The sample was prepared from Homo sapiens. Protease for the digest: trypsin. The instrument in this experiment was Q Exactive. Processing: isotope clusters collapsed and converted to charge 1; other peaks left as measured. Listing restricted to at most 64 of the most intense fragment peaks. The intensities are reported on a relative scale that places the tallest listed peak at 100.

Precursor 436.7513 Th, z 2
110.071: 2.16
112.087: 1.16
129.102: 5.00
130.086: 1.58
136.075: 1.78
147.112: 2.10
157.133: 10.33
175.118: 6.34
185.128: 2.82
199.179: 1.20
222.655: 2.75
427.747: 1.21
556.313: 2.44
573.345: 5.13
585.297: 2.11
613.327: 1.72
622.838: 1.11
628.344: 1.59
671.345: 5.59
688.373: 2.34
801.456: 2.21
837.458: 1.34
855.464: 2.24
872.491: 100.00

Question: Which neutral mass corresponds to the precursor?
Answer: Neutral mass = 2 × (m/z − 1.00728) = 871.488 Da.

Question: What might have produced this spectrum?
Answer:
- ALDERLR - 99%

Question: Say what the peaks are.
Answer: y(1) = 175.12 | y(4) = 573.35 | y(5) = 688.37 | y(6) = 801.46 | b(2) = 185.13 | b(5) = 585.30 | y(4)-NH3 = 556.31 | y(5)-NH3 = 671.35 | a(2) = 157.13 | precursor-H2O++ = 427.75 | precursor = 872.49 | imm(R-NH3) = 112.09

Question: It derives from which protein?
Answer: Drebrin (DBN1, Q16643), residues 199 to 205.

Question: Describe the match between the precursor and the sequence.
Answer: Referenced to the computed m/z of 436.7511, the error is +0.6 ppm.

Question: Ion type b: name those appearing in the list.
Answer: b2 and b5.

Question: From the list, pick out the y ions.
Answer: y1, y4, y5 and y6.